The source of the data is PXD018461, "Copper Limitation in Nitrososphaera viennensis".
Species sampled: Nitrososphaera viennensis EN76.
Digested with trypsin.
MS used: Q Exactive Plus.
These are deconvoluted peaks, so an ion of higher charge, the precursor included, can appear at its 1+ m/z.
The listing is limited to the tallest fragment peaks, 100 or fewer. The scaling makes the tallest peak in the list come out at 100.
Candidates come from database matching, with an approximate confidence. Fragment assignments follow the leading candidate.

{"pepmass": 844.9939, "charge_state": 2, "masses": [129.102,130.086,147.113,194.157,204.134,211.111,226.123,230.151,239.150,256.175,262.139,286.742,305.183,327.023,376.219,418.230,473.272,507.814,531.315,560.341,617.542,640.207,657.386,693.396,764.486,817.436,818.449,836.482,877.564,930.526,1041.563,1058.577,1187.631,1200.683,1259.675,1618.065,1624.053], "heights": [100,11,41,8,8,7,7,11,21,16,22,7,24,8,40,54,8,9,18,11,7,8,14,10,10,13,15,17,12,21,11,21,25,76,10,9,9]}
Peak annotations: [(129.10, "y_1-18"), (130.09, "y_1-17"), (147.11, "y_1"), (204.13, "y_2"), (239.15, "b_2-17"), (256.18, "b_2"), (305.18, "y_3"), (376.22, "y_4"), (507.81, "b_9^2+"), (560.34, "y_6"), (657.39, "b_12^2+"), (764.49, "b_7"), (836.48, "p-17^2+"), (877.56, "b_8"), (1200.68, "b_11")]
Rank 1: VRPAVQIIHDAIATGK
Match probability: 0.99
Close rivals: none
Mods: none | Mass error: -0.1 ppm | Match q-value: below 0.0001 | Protein: Putative cysteine synthase (cysM1, A0A060HR66) | Residues: 89-104